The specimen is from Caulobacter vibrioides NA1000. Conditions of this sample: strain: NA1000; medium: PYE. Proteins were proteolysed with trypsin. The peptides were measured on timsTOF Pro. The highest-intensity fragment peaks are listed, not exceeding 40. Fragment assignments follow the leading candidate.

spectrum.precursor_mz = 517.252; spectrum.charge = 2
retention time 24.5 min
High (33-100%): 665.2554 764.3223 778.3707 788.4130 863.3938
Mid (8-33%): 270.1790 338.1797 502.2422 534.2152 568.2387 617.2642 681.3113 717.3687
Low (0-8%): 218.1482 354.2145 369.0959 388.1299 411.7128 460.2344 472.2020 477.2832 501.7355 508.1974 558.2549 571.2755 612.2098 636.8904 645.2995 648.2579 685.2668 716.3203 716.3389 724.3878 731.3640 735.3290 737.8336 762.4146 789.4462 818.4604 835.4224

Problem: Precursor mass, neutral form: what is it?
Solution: It comes to 1032.489 Da, via (m/z − 1.00728) × 2.

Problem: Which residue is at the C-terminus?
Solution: That is glutamate (E).

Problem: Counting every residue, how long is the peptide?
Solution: It contains 9 residues.

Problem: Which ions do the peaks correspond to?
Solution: y4 = 534.2152 | y5 +M = 665.2554 | y6 +V = 764.3223 | y7 +V = 863.3938 | b3 +GIV = 270.1790 | internal VMRD = 502.2422

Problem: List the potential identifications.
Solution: GIVVMRDDE (confidence 99%)

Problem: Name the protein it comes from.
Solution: Dihydroorotase (CCNA_00392, A0A0H3C5S1), residues 418 to 426.

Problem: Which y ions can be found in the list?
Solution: y4, y5, y6 and y7.

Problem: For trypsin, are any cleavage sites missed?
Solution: 1 missed: after R6.